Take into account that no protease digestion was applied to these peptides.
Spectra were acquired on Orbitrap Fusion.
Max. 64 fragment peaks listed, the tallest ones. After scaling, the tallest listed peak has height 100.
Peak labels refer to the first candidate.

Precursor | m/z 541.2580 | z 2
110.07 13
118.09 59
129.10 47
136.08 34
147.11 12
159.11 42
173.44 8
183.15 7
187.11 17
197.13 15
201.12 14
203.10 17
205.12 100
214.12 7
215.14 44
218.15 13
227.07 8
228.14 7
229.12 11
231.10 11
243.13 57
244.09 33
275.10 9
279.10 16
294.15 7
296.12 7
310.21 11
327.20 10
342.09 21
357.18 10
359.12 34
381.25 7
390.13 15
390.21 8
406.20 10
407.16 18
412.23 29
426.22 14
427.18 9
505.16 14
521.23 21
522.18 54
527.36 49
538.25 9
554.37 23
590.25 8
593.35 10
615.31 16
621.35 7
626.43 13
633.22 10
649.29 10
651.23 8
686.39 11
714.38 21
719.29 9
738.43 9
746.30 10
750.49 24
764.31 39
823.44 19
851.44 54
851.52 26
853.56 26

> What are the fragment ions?
y1 +V 118.09
y2 +S 205.12
b2 +LE 243.13
b3 +Y 406.20
b4 +D 521.23
b5 +Q 649.29
b6 +D 764.31
y2-H2O 187.11
b6-H2O 746.30
a2 215.14
int(QDL) 357.18
int(DQD) 359.12
int(YDQ) 407.16
int(YDQD) 522.18
imm(Y) 136.08

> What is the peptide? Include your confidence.
LEYDQDLSV
Probability correct: 99%
Competing matches: nothing close
Probable second peptide in the scan: KVNIVPVIAK, 2+, precursor 540.86. Ions: y1 147.11, y2 218.15, y5 527.36, b5 554.37, y6 626.43, b7 750.49, y8 853.56